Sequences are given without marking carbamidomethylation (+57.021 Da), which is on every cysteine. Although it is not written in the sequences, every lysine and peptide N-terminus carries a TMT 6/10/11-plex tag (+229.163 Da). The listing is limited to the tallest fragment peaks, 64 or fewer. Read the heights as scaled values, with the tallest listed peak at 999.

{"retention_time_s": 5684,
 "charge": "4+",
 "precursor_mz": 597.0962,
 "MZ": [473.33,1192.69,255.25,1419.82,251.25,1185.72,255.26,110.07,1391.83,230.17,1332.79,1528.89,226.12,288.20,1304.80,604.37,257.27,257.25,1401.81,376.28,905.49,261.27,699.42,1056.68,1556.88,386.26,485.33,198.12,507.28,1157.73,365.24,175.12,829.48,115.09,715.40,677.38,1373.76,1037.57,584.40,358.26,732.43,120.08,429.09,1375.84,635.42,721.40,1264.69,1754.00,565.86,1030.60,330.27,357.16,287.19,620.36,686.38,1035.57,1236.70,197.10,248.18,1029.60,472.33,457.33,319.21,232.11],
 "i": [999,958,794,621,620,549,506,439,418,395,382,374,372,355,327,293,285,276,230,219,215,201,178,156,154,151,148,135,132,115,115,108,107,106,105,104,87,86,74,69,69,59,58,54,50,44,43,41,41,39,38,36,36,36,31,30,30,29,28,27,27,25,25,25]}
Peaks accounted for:
110.07,immonium H
120.08,immonium F
230.17,whole tag
287.19,b1
357.16,internal PQM
358.26,a2
376.28,y1
386.26,b2
457.33,a3
473.33,y2
485.33,b3
584.40,b4
604.37,y3
699.42,b5
715.40,y4-NH3
721.40,internal KEFS
732.43,y4
829.48,y5
1035.57,y7-H2O
1056.68,b6
1157.73,a7
1185.72,b7
1304.80,a8
1332.79,b8
1391.83,a9
1401.81,b9-H2O
1419.82,b9
1528.89,a10
1556.88,b10
Putative peptide: GVVVDKEFSHPQMPK, near certain
Modifications: only the fixed ones | Chemical formula: C100[13C]12H180N23[15N]3O28S | Theoretical neutral mass: 2384.3495 Da | Bond coverage: 14 of 14 | Observed mass: 2384.356 Da

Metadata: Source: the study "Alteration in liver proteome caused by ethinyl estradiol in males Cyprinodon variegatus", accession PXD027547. The analysed material came from Cyprinodon variegatus. Sample details: run type: fraction series; material: liver; sex: male; TMT mix: 5 ethinyl estradiol 100 ng/L pools and 5 solvent control (DMSO) pools; time: 7 days exposure. Proteins were digested with trypsin. The instrument in this experiment was LTQ Orbitrap Elite.